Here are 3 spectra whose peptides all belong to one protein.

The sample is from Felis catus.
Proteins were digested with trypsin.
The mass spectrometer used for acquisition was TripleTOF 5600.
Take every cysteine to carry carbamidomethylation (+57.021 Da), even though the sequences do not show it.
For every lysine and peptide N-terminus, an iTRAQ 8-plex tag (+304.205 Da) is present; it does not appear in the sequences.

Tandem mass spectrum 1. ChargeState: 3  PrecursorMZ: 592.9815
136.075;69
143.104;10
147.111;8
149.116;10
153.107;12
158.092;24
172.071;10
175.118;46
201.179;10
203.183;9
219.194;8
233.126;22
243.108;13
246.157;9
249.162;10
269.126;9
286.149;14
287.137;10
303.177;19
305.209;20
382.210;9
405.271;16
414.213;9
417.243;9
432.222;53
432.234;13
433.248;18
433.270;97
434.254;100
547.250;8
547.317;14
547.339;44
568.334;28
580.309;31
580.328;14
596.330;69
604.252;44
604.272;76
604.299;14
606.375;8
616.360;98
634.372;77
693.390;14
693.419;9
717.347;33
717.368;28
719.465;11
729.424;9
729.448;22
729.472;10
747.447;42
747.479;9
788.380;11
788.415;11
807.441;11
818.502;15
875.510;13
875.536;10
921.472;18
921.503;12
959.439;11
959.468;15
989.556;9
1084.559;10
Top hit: ELSLAGNALGDEGAR, probability 99%
Assignments: 158.092 is y1-NH3+, 172.071 is int GN, 175.118 is y1+, 243.108 is int AGN, 246.157 is y2+, 286.149 is y3-NH3+, 303.177 is y3+, 414.213 is y4-H2O+, 432.222 is y4+, 434.254 is b1+, 547.250 is y5+, 547.339 is b2+, 604.272 is y6+, 606.375 is a3+, 616.360 is b3-H2O+, 634.372 is b3+, 717.347 is y7+, 719.465 is a4+, 729.448 is b4-H2O+, 747.447 is b4+, 788.380 is y8+, 818.502 is b5+, 875.510 is b6+, 959.468 is y10+, 989.556 is b7+

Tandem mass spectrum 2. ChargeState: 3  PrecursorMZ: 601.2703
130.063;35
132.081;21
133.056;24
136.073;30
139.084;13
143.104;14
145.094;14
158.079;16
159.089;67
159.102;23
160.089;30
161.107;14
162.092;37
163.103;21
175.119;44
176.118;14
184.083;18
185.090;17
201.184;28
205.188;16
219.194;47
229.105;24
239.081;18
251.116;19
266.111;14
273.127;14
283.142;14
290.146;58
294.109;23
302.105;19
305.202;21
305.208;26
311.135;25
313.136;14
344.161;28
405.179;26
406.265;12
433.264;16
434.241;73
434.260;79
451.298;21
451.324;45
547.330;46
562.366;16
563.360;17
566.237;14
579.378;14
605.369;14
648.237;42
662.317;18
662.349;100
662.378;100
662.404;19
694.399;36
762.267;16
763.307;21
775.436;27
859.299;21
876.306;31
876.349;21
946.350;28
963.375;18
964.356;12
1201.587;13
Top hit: ELDLSNNCM(+15.99)DDR, probability 99%
Assignments: 175.119 is y1+, 290.146 is y2+, 405.179 is y3+, 406.265 is a1+, 434.260 is b1+, 547.330 is b2+, 648.237 is y5-CH4SO+, 662.378 is b3+, 775.436 is b4+

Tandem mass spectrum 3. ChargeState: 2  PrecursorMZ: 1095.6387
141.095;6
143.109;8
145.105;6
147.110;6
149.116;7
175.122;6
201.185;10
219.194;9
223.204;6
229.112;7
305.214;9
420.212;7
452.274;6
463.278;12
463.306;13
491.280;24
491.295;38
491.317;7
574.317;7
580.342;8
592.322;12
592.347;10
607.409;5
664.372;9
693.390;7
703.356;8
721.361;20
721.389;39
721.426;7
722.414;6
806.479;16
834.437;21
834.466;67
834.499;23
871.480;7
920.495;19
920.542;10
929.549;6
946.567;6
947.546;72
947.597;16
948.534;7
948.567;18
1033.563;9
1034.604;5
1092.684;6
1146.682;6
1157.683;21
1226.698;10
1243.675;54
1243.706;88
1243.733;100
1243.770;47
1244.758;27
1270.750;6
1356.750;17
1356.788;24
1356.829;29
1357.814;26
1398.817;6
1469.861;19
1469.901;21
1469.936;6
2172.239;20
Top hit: WTELLPLIQQYQVVR, probability 99%
Assignments: 175.122 is y1+, 305.214 is whole tag, 491.295 is b1+, 580.342 is int PLIQQ, 592.347 is b2+, 664.372 is y5+, 693.390 is a3+, 721.389 is b3+, 834.466 is b4+, 920.495 is y7+, 929.549 is b5-H2O+, 947.546 is b5+, 1033.563 is y8+, 1146.682 is y9+, 1157.683 is b7+, 1226.698 is y10-NH3+, 1243.706 is y10+, 1270.750 is b8+, 1356.788 is y11+, 1398.817 is b9+, 1469.901 is y12+

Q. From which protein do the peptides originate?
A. Ribonuclease inhibitor (RNH1, A0ABI7W5Q9).

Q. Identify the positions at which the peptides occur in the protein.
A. WTELLPLIQQYQVVR (58-72), ELSLAGNALGDEGAR (326-340), ELDLSNNCMDDR (440-451).

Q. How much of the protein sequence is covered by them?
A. Of 499 residues, they cover 42 (8%).